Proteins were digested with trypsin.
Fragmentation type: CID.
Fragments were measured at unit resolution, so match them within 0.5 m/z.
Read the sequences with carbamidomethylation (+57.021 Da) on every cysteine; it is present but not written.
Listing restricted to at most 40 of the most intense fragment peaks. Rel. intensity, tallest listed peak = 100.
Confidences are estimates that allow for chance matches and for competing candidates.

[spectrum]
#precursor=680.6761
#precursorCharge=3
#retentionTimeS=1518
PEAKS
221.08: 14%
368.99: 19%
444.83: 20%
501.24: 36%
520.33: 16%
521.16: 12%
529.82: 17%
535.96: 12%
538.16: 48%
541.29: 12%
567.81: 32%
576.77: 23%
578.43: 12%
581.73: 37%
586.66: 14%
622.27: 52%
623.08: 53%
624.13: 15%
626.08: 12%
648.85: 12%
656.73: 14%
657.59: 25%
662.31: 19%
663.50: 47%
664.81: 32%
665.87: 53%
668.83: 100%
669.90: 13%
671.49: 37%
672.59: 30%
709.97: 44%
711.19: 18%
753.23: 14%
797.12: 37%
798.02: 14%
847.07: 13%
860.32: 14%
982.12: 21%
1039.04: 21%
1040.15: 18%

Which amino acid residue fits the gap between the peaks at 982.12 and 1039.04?
The spacing of 56.92 matches glycine (G), whose residue mass is 57.02.

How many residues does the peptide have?
Residue count: 21.

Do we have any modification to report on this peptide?
No modification to report.

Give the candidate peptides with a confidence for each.
QHPIGQQVLGGGASSSSQSSK
P(correct): 99%
Runners-up: none found

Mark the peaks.
b8 2+ (444.83) | b9 2+ (501.24) | y12 2+ or b10-H2O 2+ (520.33) | b10 2+ (529.82) | y5 (535.96) | y13 2+ (576.77) | b12 2+ (586.66) | b13 2+ (622.27) | y6 (623.08) | y6 M+1 (624.13) | y14 2+ (626.08) | b14-H2O 2+ (656.73) | b14 2+ (665.87) | y7 (709.97) | b16 2+ (753.23) | y8 (797.12) | y8 M+1 (798.02) | b18 2+ (860.32) | y11 (982.12) | y12 (1039.04)

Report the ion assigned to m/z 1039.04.
You are looking at y12 at m/z 1039.04, which corresponds to the last 12 residues (GGGASSSSQSSK), charge 1+.

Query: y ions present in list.
y5, y6, y7, y8, y11, y12, y13 and y14.